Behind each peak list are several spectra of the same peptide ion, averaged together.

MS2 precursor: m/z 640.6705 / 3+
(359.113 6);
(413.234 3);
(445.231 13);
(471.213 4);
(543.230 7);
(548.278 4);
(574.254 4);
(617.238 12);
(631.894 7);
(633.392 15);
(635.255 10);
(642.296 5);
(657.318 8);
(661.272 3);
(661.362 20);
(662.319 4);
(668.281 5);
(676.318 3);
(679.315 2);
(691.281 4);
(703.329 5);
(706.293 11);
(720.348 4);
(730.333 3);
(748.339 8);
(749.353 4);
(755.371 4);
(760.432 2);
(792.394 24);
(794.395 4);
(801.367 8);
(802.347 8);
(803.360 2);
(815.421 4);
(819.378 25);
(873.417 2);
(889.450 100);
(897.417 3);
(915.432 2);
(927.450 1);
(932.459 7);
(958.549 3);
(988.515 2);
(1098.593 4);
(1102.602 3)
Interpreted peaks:
internal NED 359.113
internal DLAI 413.234
y7^2 445.231
internal PMLE 471.213
y4 548.278
b5 635.255
y5 661.362
a6 720.348
b6-18 730.333
b6 748.339
b6 13C 749.353
y6 792.394
b7-18 801.367
b7-17 802.347
b7-17 13C 803.360
b7 819.378
y7 889.450
b8-17 915.432
b8 932.459
y8 988.515
Suggested sequence: YINEDLAIVPMLEMIR, confident, 99%
Modified residues: none
Molecular formula: C86H142N20O25S2
Share of listed intensity explained: 67%
Cleavages seen: 8 of 15

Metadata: The specimen is from Zea mays. These are CID spectra.